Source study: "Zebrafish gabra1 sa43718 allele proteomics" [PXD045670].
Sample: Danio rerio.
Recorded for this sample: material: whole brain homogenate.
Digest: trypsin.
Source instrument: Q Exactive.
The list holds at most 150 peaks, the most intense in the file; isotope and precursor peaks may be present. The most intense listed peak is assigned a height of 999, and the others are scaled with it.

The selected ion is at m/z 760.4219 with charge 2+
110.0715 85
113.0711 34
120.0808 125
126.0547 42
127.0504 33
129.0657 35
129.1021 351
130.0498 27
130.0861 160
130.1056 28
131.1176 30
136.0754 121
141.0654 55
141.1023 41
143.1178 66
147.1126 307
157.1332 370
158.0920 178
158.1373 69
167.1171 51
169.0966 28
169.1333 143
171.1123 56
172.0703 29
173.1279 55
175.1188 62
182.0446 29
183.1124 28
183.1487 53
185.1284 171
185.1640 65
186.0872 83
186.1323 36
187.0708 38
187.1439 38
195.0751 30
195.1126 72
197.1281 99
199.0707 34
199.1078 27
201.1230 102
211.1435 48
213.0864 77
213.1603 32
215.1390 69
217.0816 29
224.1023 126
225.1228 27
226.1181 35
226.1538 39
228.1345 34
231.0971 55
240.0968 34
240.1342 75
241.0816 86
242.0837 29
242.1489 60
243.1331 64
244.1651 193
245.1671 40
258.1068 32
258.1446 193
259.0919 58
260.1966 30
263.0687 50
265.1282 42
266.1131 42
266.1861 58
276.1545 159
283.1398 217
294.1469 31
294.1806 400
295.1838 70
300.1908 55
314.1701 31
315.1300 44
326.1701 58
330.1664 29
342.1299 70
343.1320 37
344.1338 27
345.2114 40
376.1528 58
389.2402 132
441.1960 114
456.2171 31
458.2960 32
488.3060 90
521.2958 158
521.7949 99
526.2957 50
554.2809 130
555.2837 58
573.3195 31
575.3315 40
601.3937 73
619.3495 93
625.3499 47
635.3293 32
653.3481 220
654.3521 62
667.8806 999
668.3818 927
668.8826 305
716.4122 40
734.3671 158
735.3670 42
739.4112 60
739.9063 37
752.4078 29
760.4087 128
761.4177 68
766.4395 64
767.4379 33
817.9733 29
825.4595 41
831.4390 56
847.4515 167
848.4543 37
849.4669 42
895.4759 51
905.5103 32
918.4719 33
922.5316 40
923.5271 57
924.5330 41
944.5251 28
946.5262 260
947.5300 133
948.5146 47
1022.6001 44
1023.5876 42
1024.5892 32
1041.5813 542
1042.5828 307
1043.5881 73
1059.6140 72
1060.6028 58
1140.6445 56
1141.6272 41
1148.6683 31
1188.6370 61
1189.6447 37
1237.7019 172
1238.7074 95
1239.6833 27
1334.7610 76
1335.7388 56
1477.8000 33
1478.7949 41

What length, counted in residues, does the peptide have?
Length: 14 residues.

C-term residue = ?
Lysine, written K.

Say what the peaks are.
y1-H2O = 129.1021, y1-NH3 = 130.0861, y1-H2O M+1 = 130.1056, y1 = 147.1126, a2 = 158.0920, b2 = 186.0872, y2-H2O = 258.1446, b3-H2O = 265.1282, b3-NH3 = 266.1131, y2 = 276.1545, b3 = 283.1398, int PPV = 294.1806, int PPV M+1 = 295.1838, int PLD = 326.1701, y3 = 389.2402, int PLDD = 441.1960, y4 = 488.3060, y9 2+ = 521.2958, y9 2+ M+1 = 521.7949, int PLDDI = 554.2809, int PLDDI M+1 = 555.2837, y5 = 601.3937, y11 2+ = 619.3495, int PLDDIV = 653.3481, int PLDDIV M+1 = 654.3521, y12 2+ = 667.8806, y12 2+ M+1 = 668.3818, y12 2+ M+2 = 668.8826, y6 = 716.4122, y7 = 831.4390, y8 = 944.5251, y9-H2O = 1023.5876, y9-H2O M+1 = 1024.5892, y9 = 1041.5813, y9 M+1 = 1042.5828, y9 M+2 = 1043.5881, y10 = 1140.6445, y11 = 1237.7019, y11 M+1 = 1238.7074, y12 = 1334.7610

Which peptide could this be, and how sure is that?
NAPPVPLDDIVIEK - 0.99

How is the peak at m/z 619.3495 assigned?
The peak at m/z 619.3495 comes from y11 2+, that is, the last 11 residues (PVPLDDIVIEK), charge 2+.